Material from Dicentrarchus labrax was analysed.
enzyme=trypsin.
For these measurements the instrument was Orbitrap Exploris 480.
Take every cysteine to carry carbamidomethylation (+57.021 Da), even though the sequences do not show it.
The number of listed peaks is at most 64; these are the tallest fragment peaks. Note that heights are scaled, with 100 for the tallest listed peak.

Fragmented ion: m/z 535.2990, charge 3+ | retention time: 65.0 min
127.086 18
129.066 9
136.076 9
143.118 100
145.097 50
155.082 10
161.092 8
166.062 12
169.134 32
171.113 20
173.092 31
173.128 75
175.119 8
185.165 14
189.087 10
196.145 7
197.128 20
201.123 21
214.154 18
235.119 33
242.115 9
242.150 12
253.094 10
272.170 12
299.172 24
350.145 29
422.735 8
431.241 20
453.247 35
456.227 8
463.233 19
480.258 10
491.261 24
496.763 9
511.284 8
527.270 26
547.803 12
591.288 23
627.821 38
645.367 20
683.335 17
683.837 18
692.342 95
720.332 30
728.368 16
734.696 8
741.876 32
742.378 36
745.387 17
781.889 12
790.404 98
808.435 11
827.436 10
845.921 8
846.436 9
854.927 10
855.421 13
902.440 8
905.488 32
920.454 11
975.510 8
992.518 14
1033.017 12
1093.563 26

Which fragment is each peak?
y_3 +HFK at 431.241, y_5 +TI at 645.367, y_6 +Y at 808.435, y_7 +P at 905.488, y_7^2 at 453.247, y_8 +S at 992.518, y_8^2 at 496.763, y_9 +T at 1093.563, b_2 +GI at 171.113, b_3 +Q at 299.172, a_2 at 143.118, Imm-Y at 136.076

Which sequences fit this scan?
1. GIQIVTSPYTIHFK	0.99

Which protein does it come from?
Complement component c3-1 (C3, F8R8R0), residues 349 to 362.

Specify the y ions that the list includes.
y3, y5, y6, y7, y8 and y9.

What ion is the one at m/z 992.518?
That's y_8 at m/z 992.518, in other words the last 8 residues (SPYTIHFK), charge 1+.